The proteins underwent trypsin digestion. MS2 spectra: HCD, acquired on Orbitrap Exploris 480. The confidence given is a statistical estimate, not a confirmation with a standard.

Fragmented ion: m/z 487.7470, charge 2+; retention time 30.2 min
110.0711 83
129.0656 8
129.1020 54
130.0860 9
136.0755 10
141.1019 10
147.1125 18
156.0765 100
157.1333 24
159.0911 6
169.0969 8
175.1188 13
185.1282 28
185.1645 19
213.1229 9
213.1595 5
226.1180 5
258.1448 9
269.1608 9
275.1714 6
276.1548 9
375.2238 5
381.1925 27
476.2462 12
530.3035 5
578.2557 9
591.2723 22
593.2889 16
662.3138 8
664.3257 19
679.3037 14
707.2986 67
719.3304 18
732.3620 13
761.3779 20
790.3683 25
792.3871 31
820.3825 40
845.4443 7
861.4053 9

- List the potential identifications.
  LAAGAN[+0.9840]GGSAGK - almost certain, 99%

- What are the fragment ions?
  m/z 147.1125: y1
m/z 275.1714: y3
m/z 476.2462: y6
m/z 591.2723: y7
m/z 662.3138: y8
m/z 719.3304: y9
m/z 790.3683: y10
m/z 861.4053: y11
m/z 185.1282: b2
m/z 129.1020: y1-18
m/z 130.0860: y1-17
m/z 258.1448: y3-17
m/z 157.1333: a2